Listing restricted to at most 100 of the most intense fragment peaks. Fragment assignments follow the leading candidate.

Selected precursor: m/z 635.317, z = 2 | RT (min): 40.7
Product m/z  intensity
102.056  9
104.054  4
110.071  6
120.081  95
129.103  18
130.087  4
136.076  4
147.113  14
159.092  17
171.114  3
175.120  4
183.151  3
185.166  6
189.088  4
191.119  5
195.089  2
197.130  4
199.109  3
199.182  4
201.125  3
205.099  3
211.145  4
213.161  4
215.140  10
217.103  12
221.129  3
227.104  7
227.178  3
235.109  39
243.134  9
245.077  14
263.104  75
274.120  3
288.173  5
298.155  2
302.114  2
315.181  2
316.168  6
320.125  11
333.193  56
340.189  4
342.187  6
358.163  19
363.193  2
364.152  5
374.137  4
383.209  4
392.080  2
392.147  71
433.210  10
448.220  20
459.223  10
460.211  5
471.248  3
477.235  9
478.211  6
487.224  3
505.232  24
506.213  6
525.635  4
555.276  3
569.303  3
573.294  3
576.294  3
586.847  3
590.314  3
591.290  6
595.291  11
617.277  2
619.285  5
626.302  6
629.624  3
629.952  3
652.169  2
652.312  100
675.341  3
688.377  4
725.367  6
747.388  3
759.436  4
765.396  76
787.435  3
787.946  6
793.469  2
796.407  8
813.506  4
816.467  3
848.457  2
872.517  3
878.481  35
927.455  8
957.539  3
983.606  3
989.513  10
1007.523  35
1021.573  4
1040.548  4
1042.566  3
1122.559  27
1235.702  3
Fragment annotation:
y1 +K	147.113
y2 +W	333.193
y3 +D	448.220
y4 +F	595.291
y5 +G	652.312
y6 +I	765.396
y7 +L	878.481
y8 +E	1007.523
y9 +D	1122.559
b2 +FD	263.104
b3 +E	392.147
b4 +L	505.232
b6 +IG	675.341
y1-H2O	129.103
y1-NH3	130.087
y2-H2O	315.181
y2-NH3	316.168
y6-H2O	747.388
y8-H2O	989.513
b3-H2O	374.137
b4-H2O	487.224
a2	235.109
a3	364.152
a4	477.235
parent-H2O(2+)	626.302
internal IG	171.114
internal LI-CO	199.182
internal GF	205.099
internal EL-CO	215.140
internal LI	227.178
internal EL	243.134
internal DE	245.077
internal DW-CO	274.120
internal DW	302.114
internal GFD	320.125
internal DEL	358.163
internal IGFD	433.210
internal DELI	471.248
imm E	102.056
imm F	120.081
imm W	159.092
Peptide call: FDELIGFDWK (0.99)
Mods: none; Theoretical neutral mass: 1268.6077 Da; Cleavages seen: 9 of 9; Source protein: H(2)/formate:CoB-CoM heterodisulfide,ferredoxin reductase subunit C2 (hdrC2, Q6LYD7)

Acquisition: Species listed for the study: Nitratidesulfovibrio vulgaris str. Hildenborough and Methanococcus maripaludis S2. The sample: material: whole cells; medium: CCMA medium, anaerobic, 37 °C; time: stationary phase. Digestion of the proteins employed trypsin. Fragmentation by HCD; spectra measured on Orbitrap Exploris 480.